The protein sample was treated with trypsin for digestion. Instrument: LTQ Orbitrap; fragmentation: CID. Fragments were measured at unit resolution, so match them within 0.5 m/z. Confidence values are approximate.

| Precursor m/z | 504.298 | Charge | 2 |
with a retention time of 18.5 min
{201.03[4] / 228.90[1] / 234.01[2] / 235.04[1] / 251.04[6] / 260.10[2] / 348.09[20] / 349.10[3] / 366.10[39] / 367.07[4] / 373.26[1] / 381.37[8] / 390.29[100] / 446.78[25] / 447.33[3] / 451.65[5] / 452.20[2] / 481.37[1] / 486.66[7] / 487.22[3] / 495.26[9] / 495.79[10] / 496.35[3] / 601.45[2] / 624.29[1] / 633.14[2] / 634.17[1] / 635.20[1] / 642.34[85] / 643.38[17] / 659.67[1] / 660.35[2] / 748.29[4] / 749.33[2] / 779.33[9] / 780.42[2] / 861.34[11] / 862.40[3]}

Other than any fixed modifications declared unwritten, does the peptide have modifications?
None.

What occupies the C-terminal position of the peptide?
Lysine, i.e. K.

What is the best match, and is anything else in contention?
- DIHPTAIIK | 99%

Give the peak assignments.
390.29 y7++, 642.34 y6, 366.10 b3, 446.78 y8++, 348.09 b3-H2O, 643.38 y6 isotope, 861.34 b8, 779.33 y7, 495.26 parent-H2O++, 381.37 y7-H2O++, 748.29 b7, 367.07 b3 isotope, 201.03 a2, 862.40 b8 isotope, 749.33 b7 isotope, 260.10 y2, 780.42 y7 isotope, 635.20 b6

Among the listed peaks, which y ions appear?
y2, y6, y7 and y8.

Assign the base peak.
That peak, m/z 390.29, is y7++: the last 7 residues (HPTAIIK), charge 2+.